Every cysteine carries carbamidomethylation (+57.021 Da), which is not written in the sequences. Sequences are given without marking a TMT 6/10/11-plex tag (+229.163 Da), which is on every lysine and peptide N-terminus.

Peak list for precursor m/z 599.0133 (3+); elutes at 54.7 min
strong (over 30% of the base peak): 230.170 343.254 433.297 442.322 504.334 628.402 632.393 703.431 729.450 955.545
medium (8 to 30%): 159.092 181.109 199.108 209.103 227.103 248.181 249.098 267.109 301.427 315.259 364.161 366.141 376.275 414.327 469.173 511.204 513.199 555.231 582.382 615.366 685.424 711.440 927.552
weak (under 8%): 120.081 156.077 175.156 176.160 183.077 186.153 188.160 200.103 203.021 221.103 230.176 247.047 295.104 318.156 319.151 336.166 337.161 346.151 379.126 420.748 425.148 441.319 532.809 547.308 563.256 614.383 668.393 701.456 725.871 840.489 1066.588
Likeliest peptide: LVWTPEHAQAGK
Certainty: 99%
PTMs: only the fixed ones; Calculated monoisotopic mass: 1794.0194 Da; Intensity explained: 79%; Bond coverage: 10 of 11; From protein: Trafficking protein particle complex subunit 14 (Trappc14, Q3UTZ3); Location: 404-415; Species: Mus musculus; Stretches of unproven order: P5-E6
Annotation:
immonium W 159.092
int HA-CO 181.109
int TP 199.108
int AQ 200.103
int HA 209.103
int PE 227.103
intact tag 230.170
int EH-H2O 249.098
int EH 267.109
a1 315.259
int HAQ 337.161
b1 343.254
int PEH-H2O 346.151
int PEH 364.161
y1 376.275
a2 414.327
y6^2 420.748
y2 433.297
b2 442.322
y3 504.334
int PEHAQ 563.256
y4-H2O 614.383
y4-NH3 615.366
b3 628.402
y4 632.393
a4 701.456
y5 703.431
b4-H2O 711.440
b4 729.450
y6 840.489
a6 927.552
b6 955.545
y8 1066.588

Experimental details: The sample originates from Mus musculus. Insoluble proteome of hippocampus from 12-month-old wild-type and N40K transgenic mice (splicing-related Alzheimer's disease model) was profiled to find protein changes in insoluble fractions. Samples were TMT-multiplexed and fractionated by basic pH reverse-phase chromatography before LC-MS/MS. The proteins were cleaved with trypsin. Instrument and fragmentation method: Q Exactive HF, HCD.